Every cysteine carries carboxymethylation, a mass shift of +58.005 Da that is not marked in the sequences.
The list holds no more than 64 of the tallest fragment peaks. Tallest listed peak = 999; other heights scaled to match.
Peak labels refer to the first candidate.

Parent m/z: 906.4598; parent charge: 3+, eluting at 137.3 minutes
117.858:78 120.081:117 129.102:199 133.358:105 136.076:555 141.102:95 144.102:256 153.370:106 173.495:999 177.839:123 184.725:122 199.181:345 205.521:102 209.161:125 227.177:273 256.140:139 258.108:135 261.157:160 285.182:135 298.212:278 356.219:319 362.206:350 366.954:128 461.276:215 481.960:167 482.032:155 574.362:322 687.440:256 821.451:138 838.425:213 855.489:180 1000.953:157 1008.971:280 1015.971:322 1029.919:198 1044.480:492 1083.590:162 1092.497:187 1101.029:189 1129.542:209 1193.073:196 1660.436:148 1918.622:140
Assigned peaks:
y2 261.157
y3 362.206
y4 461.276
y5 574.362
y6 687.440
b2 227.177
y1-H2O 129.102
a2 199.181
imm. Y 136.076
Call: LLTGNQDLLDNSYYEQYILVTNK - 0.90
Modifications: none; Backbone bonds with an ion: 6 of 22; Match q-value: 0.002; Protein match: Sterile alpha motif domain-containing protein 9 (SAMD9, Q5K651); Protein positions: 397-419; Neutral mass: 2716.358 Da; Order not shown by the fragments: T3-Y17, N22-K23

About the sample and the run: Sample source (organism): Homo sapiens. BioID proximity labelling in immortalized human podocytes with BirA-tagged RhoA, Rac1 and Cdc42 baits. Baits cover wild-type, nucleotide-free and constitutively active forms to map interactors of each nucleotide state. Doxycycline-induced BirA-Rho GTPase, 50 uM biotin 16 h, RIPA lysis, streptavidin pulldown, gel stacking band, trypsin digestion, nanoLC 3 h gradient, Orbitrap Fusion HCD, Mascot search. Conditions of this sample: material: immortalized podocytes, streptavidin pulldown; treatment: BioID bait Cdc42; genotype: wild type. Digested with trypsin. The instrument used was Orbitrap Fusion.